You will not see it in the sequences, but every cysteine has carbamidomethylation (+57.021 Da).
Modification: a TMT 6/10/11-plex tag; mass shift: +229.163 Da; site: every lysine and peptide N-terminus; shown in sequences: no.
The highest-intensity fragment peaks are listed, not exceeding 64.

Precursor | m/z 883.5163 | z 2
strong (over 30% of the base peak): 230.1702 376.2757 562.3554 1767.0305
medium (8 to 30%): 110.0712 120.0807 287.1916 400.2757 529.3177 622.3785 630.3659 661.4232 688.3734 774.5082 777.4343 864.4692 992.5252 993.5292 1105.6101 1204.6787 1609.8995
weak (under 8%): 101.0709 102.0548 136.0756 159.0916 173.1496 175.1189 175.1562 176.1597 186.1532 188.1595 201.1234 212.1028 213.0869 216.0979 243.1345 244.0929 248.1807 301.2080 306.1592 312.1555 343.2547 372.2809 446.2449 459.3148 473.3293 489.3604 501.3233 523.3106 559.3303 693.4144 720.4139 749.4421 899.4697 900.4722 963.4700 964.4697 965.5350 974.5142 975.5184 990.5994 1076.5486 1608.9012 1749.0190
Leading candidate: GLETFSQLVWK
Assignment confidence: high, 99%
Calculated mass: 1765.0180 Da
Error: +0.0 ppm
Cleavages seen: 10 of 10
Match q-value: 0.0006
Organism: Homo sapiens
Stretches of unproven order: none
Marked peaks: 101.0709 = imm. Q, 102.0548 = imm. E, 120.0807 = imm. F, 159.0916 = imm. W, 216.0979 = SQ internal, 230.1702 = cleaved tag, 243.1345 = LE internal, 287.1916 = b1, 372.2809 = a2, 376.2757 = y1, 400.2757 = b2, 501.3233 = a3, 529.3177 = b3, 562.3554 = y2, 630.3659 = b4, 661.4232 = y3, 749.4421 = a5, 774.5082 = y4, 777.4343 = b5, 864.4692 = b6, 974.5142 = b7-H2O, 992.5252 = b7, 1105.6101 = b8, 1204.6787 = b9

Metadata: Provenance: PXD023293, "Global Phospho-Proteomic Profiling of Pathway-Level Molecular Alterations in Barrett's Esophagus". Source organism: Homo sapiens. Recorded for this sample: material: esophageal biopsy; multiplexed: Barrett's esophagus, paired adjacent normal and non-Barrett's control biopsies. The proteins had been digested by trypsin. The mass spectrometer used for acquisition was Q Exactive HF-X. Note that fragments of known charge are reported as if singly charged.